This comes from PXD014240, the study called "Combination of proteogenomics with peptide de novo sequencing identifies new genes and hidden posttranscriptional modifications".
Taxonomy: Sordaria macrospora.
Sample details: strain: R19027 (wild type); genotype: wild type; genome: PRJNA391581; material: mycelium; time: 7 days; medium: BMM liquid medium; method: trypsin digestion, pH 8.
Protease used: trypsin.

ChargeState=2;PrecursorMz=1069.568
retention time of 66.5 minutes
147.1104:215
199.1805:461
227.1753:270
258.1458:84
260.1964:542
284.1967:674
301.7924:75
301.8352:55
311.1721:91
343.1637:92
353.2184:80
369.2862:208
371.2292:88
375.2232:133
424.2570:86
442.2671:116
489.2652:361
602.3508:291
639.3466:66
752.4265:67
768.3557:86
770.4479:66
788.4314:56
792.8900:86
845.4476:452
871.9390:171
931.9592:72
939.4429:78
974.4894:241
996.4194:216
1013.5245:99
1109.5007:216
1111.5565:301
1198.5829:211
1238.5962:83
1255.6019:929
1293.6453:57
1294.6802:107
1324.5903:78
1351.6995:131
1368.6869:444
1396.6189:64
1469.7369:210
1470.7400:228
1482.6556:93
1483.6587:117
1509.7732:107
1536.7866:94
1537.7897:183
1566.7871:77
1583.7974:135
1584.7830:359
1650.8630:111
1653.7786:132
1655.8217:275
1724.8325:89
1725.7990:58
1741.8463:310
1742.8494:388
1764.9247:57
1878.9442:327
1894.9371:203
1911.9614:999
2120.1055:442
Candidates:
1. LIGLSANTLGSHEGWINDIK	99%
PTMs: none; Theoretical neutral mass: 2137.1168 Da; Intensity explained: 68%; Bond coverage: 17 of 19; From protein: Thioredoxin domain-containing protein (SMACR_07435, A0A8S8ZLW2); Residues: 73-92; Taxon: Sordaria macrospora; Neutral mass: 2137.121 Da; Order not shown by the fragments: S5-A6
Fragment annotation:
147.1104:215 y1
199.1805:461 a2
227.1753:270 b2
258.1458:84 internal GLS
260.1964:542 y2
284.1967:674 b3
301.7924:75 unknown
301.8352:55 unknown
311.1721:91 unknown
343.1637:92 internal IND
353.2184:80 unknown
369.2862:208 unknown
371.2292:88 internal IGLS
375.2232:133 y3
424.2570:86 unknown
442.2671:116 unknown
489.2652:361 y4
602.3508:291 y5
639.3466:66 unknown
752.4265:67 b8-18
768.3557:86 unknown
770.4479:66 b8
788.4314:56 y6
792.8900:86 unknown
845.4476:452 y7
871.9390:171 unknown
931.9592:72 unknown
939.4429:78 unknown
974.4894:241 y8
996.4194:216 unknown
1013.5245:99 unknown
1109.5007:216 unknown
1111.5565:301 y9
1198.5829:211 y10
1238.5962:83 y11-17
1255.6019:929 y11
1293.6453:57 unknown
1294.6802:107 unknown
1324.5903:78 unknown
1351.6995:131 unknown
1368.6869:444 y12
1396.6189:64 unknown
1469.7369:210 y13
1470.7400:228 y13 iso1
1482.6556:93 unknown
1483.6587:117 unknown
1509.7732:107 unknown
1536.7866:94 b15
1537.7897:183 unknown
1566.7871:77 unknown
1583.7974:135 y14
1584.7830:359 unknown
1650.8630:111 unknown
1653.7786:132 unknown
1655.8217:275 unknown
1724.8325:89 y16-17
1725.7990:58 unknown
1741.8463:310 y16
1742.8494:388 y16 iso1
1764.9247:57 unknown
1878.9442:327 b18
1894.9371:203 y18-17
1911.9614:999 y18
2120.1055:442 unknown